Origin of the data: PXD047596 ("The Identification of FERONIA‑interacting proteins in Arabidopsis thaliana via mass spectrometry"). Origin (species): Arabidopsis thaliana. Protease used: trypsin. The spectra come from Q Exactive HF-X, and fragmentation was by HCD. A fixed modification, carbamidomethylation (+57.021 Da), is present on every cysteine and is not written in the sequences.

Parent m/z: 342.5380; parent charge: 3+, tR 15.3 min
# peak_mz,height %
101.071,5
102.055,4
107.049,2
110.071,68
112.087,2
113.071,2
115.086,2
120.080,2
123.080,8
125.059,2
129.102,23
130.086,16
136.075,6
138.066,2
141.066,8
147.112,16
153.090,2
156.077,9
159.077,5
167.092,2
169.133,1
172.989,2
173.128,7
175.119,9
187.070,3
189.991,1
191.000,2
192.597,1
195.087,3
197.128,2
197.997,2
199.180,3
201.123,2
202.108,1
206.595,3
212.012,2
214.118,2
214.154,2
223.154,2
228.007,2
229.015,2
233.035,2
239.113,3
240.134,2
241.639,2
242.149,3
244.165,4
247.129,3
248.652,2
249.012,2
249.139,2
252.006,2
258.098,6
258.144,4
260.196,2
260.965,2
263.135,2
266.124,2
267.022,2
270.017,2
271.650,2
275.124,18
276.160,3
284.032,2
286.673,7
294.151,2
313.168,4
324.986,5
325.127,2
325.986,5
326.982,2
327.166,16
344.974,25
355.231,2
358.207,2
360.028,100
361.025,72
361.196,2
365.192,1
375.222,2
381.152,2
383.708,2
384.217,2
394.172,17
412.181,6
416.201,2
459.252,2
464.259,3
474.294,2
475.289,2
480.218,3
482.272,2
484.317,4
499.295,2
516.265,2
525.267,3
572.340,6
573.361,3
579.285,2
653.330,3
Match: HHHIQLIK, secure
Modified residues: none
Formula: C47H76N16O10
Error: -0.8 ppm
Matched intensity: 33%
Protein: LIM domain-containing protein WLIM1 (WLIM1, Q94JX5)
Residues: 160-167
Neutral mass: 1024.592 Da
Order not shown by the fragments: none
Peak assignments: y1 at 147.112 | y2 at 260.196 | b2 at 275.124 | b2++ at 138.066 | b3 at 412.181 | b3++ at 206.595 | b4 at 525.267 | b4++ at 263.135 | b5 at 653.330 | b5++ at 327.166 | b6++ at 383.708 | y1-H2O at 129.102 | y1-NH3 at 130.086 | b3-H2O at 394.172 | a2 at 247.129 | int(IQL) at 355.231 | int(HHIQ) at 516.265 | immonium Q at 101.071 | immonium H at 110.071